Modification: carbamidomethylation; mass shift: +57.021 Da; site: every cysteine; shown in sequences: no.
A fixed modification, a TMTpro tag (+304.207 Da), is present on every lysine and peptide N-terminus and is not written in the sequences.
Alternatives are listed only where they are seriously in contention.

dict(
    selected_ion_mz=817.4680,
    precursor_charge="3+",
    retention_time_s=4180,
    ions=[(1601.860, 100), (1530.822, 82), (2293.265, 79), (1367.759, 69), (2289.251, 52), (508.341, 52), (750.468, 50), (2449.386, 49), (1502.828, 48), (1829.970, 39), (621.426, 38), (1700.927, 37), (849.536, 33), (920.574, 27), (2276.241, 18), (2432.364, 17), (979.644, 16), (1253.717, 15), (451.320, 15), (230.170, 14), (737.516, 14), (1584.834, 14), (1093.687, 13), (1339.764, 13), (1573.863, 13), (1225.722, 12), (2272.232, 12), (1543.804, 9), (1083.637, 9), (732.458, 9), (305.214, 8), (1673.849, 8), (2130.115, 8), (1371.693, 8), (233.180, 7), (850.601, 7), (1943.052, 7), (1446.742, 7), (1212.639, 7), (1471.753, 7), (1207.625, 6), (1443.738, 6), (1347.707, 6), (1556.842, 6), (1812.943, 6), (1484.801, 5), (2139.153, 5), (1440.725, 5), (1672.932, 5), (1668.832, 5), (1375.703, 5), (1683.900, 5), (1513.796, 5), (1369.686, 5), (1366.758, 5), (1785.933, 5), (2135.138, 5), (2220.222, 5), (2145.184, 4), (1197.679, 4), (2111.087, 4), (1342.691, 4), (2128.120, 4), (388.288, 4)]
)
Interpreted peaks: 305.214 -> whole tag | 451.320 -> y1 | 508.341 -> y2 | 621.426 -> y3 | 732.458 -> y4-H2O | 737.516 -> b1 | 750.468 -> y4 | 849.536 -> y5 | 850.601 -> b2 | 920.574 -> y6 | 979.644 -> b3 | 1083.637 -> y7 | 1093.687 -> b4 | 1197.679 -> y8 | 1225.722 -> a5 | 1253.717 -> b5 | 1339.764 -> a6 | 1367.759 -> b6 | 1471.753 -> y10 | 1502.828 -> a7 | 1513.796 -> b7-NH3 | 1530.822 -> b7 | 1573.863 -> a8 | 1584.834 -> b8-NH3 | 1601.860 -> b8 | 1672.932 -> a9 | 1683.900 -> b9-NH3 | 1700.927 -> b9 | 1812.943 -> b10-NH3 | 1829.970 -> b10 | 1943.052 -> b11
Match: KLENCNYAVELGK (50%); alternatively KIENCNYAVELGK (50%)
These differ only by I and L, which have the same mass.
Observed mass: 2449.382 Da

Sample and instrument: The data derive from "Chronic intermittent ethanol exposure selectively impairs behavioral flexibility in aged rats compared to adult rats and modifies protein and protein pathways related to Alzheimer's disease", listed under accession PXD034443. Biological source: Rattus norvegicus. Sample conditions: material: hippocampus; time: young adult (8 weeks old at start); tmt mix: ethanol gavage and water gavage rats; fraction: 8. Protease used: trypsin. Spectra from Q Exactive HF.